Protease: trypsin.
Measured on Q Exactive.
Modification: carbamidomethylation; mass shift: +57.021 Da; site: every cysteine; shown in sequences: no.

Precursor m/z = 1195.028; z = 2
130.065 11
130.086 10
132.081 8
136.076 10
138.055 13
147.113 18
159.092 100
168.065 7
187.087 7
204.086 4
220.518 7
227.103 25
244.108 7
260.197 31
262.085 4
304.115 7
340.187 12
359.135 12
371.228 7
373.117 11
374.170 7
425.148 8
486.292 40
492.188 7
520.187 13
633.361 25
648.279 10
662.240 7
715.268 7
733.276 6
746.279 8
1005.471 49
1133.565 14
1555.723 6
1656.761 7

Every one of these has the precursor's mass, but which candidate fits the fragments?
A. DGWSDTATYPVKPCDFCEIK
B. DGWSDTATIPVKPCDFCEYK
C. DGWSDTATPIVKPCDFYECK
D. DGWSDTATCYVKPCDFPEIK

The answer is DGWSDTATCYVKPCDFPEIK, option D. In terms of matched b and y ions, the counts are 7 for A, 6 for B, 6 for C and 11 for D.

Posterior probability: 99%
Annotated peaks: 130.086 (y1-NH3), 136.076 (imm. Y), 147.113 (y1), 159.092 (imm. W), 227.103 (internal-PE), 244.108 (internal-GW), 260.197 (y2), 262.085 (internal-TC), 304.115 (internal-SDT), 340.187 (internal-PEI), 359.135 (b3), 371.228 (y3-H2O), 373.117 (internal-PCD), 374.170 (internal-FPE), 425.148 (internal-TCY), 486.292 (y4), 520.187 (internal-PCDF), 633.361 (y5), 662.240 (b6), 715.268 (b7-H2O), 733.276 (b7), 746.279 (internal-PCDFPE), 1005.471 (y8), 1133.565 (y9), 1555.723 (y12), 1656.761 (y13)